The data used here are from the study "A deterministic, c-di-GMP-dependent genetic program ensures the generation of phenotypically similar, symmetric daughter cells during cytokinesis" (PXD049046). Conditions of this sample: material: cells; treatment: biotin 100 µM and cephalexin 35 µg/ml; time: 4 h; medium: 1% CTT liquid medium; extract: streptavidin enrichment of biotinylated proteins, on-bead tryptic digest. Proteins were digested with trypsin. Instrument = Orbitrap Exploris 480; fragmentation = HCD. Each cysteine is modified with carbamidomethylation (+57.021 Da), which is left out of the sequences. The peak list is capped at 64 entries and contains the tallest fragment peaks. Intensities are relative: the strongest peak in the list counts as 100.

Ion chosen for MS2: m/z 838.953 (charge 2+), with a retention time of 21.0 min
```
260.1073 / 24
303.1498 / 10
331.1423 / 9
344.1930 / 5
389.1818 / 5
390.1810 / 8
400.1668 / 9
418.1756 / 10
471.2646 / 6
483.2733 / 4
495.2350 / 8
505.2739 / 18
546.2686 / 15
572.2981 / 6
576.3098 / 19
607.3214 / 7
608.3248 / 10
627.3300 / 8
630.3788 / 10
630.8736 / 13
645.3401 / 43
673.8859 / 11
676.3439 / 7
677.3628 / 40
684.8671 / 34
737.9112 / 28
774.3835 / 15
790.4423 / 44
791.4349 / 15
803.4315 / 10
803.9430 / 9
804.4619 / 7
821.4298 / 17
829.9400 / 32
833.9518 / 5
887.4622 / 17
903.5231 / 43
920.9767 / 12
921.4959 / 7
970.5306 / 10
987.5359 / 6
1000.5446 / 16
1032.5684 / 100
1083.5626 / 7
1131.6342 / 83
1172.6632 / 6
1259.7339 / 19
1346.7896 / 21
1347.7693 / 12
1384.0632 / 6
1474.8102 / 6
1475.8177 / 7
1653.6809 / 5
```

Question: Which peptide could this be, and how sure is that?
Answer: AMGASKVELLTAGTTAR
Reliability: very high, 99%
Other possibilities: none found

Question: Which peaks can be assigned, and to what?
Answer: b3 260.1073, a4 303.1498, b4 331.1423, internal GASK 344.1930, a5 390.1810, b5-H2O 400.1668, b5 418.1756, y5 505.2739, b6 546.2686, y6 576.3098, b7-H2O 627.3300, y12^2+ 630.3788, b7 645.3401, y13^2+ 673.8859, y7 677.3628, y15^2+ 737.9112, b8 774.3835, y8 790.4423, y16^2+ 803.4315, p-H2O^2+ 829.9400, b9 887.4622, y9 903.5231, b10 1000.5446, y10 1032.5684, y11 1131.6342, y12 1259.7339, y13 1346.7896, y15 1474.8102, y15 13C 1475.8177